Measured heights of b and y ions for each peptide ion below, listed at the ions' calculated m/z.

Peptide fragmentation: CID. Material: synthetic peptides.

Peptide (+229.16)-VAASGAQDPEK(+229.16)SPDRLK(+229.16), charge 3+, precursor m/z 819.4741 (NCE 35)
764.467 [1.00] (y9 2+)
929.489 [0.54] (b8)
651.419 [0.12] (y7 2+)
1064.592 [0.08] (y16 2+)
645.461 [0.07] (y3)
906.481 [0.06] (b14 2+)
800.441 [0.05] (b12 2+)
376.276 [0.04] (y1)
686.403 [0.04] (b6)
400.276 [0.03] (b2)
471.313 [0.03] (b3)
760.488 [0.03] (y4)
323.234 [0.02] (y3 2+)
329.239 [0.02] (b1)
558.345 [0.02] (b4)
615.366 [0.02] (b5)
950.039 [0.02] (y13 2+)
993.555 [0.02] (y14 2+)
1029.073 [0.02] (y15 2+)
1041.073 [0.02] (b16 2+)
1155.584 [0.02] (b10)
489.360 [0.01] (y2)
715.940 [0.01] (y8 2+)
857.541 [0.01] (y5)
886.009 [0.01] (y11 2+)
944.573 [0.01] (y6)
984.531 [0.01] (b15 2+)
1811.954 [0.01] (b14)

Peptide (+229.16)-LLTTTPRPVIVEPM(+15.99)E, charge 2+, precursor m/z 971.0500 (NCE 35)
775.479 [1.00] (b12 2+)
897.523 [1.00] (b14 2+)
1549.952 [0.56] (b12)
710.958 [0.33] (b11 2+)
824.006 [0.33] (b13 2+)
392.149 [0.22] (y3)
456.338 [0.22] (b2)
759.481 [0.22] (b5)
832.412 [0.22] (y7)
1485.762 [0.22] (y13)
343.254 [0.11] (b1)
557.386 [0.11] (b3)
658.434 [0.11] (b4)
661.424 [0.11] (b10 2+)
733.344 [0.11] (y6)
799.927 [0.11] (y14 2+)
1182.619 [0.11] (y10)
1321.840 [0.11] (b10)
1420.909 [0.11] (b11)

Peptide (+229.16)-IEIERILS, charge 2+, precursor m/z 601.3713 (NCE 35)
548.850 [1.00] (b7 2+)
435.766 [0.70] (b5 2+)
492.308 [0.34] (b6 2+)
472.297 [0.28] (b2)
714.424 [0.25] (b4)
730.446 [0.23] (y6)
859.488 [0.23] (y7)
488.319 [0.20] (y4)
585.381 [0.18] (b3)
343.254 [0.12] (b1)
430.248 [0.04] (y7 2+)
617.362 [0.03] (y5)
219.134 [0.02] (y2)
870.525 [0.02] (b5)
983.609 [0.02] (b6)

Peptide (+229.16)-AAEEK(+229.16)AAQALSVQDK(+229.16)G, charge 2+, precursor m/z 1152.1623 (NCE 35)
433.297 [1.00] (y2)
1871.027 [0.87] (b14)
862.483 [0.69] (y6)
1257.720 [0.60] (b8)
1441.842 [0.57] (b10)
936.017 [0.55] (b14 2+)
987.588 [0.54] (b5)
1058.625 [0.53] (b6)
1114.646 [0.52] (b15 2+)
1328.757 [0.51] (b9)
1046.604 [0.49] (y8)
1129.662 [0.47] (b7)
975.567 [0.46] (y7)
837.501 [0.42] (y12 2+)
902.022 [0.40] (y13 2+)
1245.700 [0.40] (y10)
1002.062 [0.37] (y15 2+)
1316.737 [0.37] (y11)
676.383 [0.32] (y4)
630.330 [0.20] (b4)
1528.874 [0.20] (b11)
775.451 [0.19] (y5)
1174.663 [0.19] (y9)
548.324 [0.18] (y3)
721.424 [0.17] (b10 2+)
501.287 [0.16] (b3)
629.364 [0.14] (b8 2+)
1627.942 [0.14] (b12)
1756.000 [0.13] (b13)
664.882 [0.12] (b9 2+)
764.940 [0.12] (b11 2+)
878.504 [0.11] (b13 2+)
1673.995 [0.11] (y12)
966.544 [0.09] (y14 2+)
658.872 [0.08] (y11 2+)
1803.038 [0.08] (y13)
814.475 [0.06] (b12 2+)
587.835 [0.04] (y9 2+)
1932.080 [0.04] (y14)
372.244 [0.03] (b2)

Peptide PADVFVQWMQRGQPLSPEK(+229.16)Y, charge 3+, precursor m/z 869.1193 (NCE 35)
772.377 [1.00] (b13 2+)
765.434 [0.84] (y4)
1062.603 [0.72] (y7)
766.425 [0.38] (y11 2+)
852.466 [0.37] (y5)
989.014 [0.37] (y14 2+)
831.945 [0.35] (y12 2+)
920.962 [0.33] (b16 2+)
1112.083 [0.30] (y16 2+)
531.805 [0.27] (y7 2+)
757.388 [0.25] (b7)
924.985 [0.23] (y13 2+)
1038.549 [0.20] (y15 2+)
1543.747 [0.18] (b13)
679.837 [0.16] (b11 2+)
702.396 [0.15] (y10 2+)
965.551 [0.13] (y6)
629.329 [0.11] (b6)
820.904 [0.11] (b14 2+)
708.348 [0.10] (b12 2+)
383.193 [0.09] (b4)
539.339 [0.09] (y2)
530.261 [0.08] (b5)
668.382 [0.08] (y3)
1247.683 [0.08] (y9)
284.124 [0.06] (b3)
943.467 [0.06] (b8)
1161.617 [0.06] (y17 2+)
1219.130 [0.06] (y18 2+)
595.835 [0.05] (y8 2+)
1034.010 [0.05] (b18 2+)
1074.508 [0.04] (b9)
1202.566 [0.04] (b10)
426.737 [0.03] (y5 2+)
877.446 [0.03] (b15 2+)
969.488 [0.03] (b17 2+)
1190.662 [0.03] (y8)
1212.638 [0.03] (b19 2+)
1254.649 [0.03] (y19 2+)
1358.667 [0.03] (b11)
1415.689 [0.03] (b12)
483.279 [0.01] (y6 2+)

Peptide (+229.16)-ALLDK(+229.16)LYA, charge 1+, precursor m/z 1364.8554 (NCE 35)
1112.744 [1.00] (b6)
1275.808 [0.88] (b7)
999.660 [0.71] (b5)
723.460 [0.58] (y4)
642.402 [0.39] (b4)
1064.655 [0.16] (y7)
838.487 [0.10] (y5)
951.571 [0.08] (y6)
527.375 [0.05] (b3)
414.291 [0.03] (b2)